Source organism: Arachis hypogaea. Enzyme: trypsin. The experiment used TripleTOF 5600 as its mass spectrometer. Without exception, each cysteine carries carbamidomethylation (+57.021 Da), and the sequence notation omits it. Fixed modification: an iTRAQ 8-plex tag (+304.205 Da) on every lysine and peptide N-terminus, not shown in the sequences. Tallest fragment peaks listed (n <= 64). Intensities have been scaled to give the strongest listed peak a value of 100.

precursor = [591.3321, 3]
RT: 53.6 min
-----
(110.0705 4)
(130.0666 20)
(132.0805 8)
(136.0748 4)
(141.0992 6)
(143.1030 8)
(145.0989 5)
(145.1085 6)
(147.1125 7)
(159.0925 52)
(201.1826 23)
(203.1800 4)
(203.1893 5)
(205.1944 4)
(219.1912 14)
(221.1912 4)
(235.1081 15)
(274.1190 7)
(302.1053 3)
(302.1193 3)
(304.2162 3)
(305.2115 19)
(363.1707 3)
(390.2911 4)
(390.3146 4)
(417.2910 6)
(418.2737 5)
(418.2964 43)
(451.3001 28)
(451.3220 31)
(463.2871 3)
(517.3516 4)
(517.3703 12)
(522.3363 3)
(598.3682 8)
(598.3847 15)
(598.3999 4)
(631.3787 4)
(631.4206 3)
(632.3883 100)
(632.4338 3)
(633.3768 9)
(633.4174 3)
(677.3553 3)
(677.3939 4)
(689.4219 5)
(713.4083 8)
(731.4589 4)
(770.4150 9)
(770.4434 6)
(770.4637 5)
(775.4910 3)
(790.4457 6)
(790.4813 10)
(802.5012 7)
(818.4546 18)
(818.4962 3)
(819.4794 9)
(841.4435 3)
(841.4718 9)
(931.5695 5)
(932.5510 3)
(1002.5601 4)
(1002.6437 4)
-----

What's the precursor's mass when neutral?
Mass (neutral) 1770.974 Da, computed as (m/z − 1.00728) × 3.

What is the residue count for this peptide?
Number of residues: 10.

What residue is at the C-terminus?
The residue is lysine (K).

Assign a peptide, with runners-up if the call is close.
IVDWLAGN(deam)FK
ID confidence: firm, 99%

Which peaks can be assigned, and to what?
  632.39 b3
  159.09 immonium W
  418.30 b1
  451.32 y1
  305.21 intact tag
  818.45 b4
  598.38 y2
  517.37 b2
  790.48 a4
  841.47 y5
  713.41 y3
  770.44 y4
  931.57 b5
  390.29 a1
  1002.56 b6

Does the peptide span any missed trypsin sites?
No.